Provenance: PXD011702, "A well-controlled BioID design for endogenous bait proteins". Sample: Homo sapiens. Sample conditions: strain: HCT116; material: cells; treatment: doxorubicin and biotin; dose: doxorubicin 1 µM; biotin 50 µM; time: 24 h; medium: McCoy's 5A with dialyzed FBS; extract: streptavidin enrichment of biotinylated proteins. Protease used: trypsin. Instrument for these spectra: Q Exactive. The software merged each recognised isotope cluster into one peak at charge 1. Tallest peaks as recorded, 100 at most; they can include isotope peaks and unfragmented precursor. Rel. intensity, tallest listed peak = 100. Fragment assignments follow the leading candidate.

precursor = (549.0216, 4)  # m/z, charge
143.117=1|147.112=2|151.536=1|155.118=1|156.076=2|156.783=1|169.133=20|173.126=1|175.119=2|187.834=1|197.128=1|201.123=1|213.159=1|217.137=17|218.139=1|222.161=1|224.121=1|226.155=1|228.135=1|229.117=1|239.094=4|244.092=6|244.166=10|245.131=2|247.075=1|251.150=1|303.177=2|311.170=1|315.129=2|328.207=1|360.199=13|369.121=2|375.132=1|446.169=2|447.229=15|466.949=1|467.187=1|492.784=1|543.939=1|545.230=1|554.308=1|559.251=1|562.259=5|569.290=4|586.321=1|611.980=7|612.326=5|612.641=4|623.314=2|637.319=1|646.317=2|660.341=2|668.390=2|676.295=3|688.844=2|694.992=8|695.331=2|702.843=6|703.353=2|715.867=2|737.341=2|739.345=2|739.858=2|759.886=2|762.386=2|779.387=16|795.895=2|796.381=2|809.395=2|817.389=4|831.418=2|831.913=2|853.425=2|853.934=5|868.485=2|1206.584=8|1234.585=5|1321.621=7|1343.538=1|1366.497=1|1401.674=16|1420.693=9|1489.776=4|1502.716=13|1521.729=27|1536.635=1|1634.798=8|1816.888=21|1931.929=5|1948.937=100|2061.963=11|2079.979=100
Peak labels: nothing assigned
Best match: unassigned
Precursor neutral mass: 2192.057 Da